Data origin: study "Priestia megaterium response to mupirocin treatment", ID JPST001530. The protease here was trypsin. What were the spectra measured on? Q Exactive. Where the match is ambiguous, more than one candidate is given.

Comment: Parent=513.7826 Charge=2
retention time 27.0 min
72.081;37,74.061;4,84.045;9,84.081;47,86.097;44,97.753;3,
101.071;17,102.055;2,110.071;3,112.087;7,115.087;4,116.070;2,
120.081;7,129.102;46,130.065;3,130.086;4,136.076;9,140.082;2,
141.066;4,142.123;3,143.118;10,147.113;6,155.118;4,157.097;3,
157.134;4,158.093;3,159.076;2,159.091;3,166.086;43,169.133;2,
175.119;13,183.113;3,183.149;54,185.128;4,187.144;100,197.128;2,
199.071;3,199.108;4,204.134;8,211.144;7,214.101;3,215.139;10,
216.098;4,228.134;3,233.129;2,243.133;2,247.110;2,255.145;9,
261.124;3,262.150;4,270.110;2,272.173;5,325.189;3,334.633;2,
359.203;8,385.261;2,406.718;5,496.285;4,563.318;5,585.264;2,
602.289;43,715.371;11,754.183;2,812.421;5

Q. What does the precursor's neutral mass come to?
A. Using (m/z − 1.00728) × 2, the mass is 1025.551 Da.

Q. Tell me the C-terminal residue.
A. R, that is, arginine.

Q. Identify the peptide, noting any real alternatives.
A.
1. TLPLNESPR, probability 99%

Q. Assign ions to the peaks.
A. {"a1": 74.061, "E-H2O immonium": 84.045, "L/I immonium": 86.097, "E immonium": 102.055, "R-NH3 immonium": 112.087, "y1-NH3": 158.093, "y1": 175.119, "a2": 187.144, "b2-H2O": 197.128, "b2": 215.139, "y2-NH3": 255.145, "y2": 272.173, "PLN internal": 325.189, "y3": 359.203, "y7^2": 406.718, "y5-NH3": 585.264, "y5": 602.289, "y6": 715.371, "y7": 812.421}

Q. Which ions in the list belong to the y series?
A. y1, y2, y3, y5, y6 and y7.

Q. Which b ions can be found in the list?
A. b2.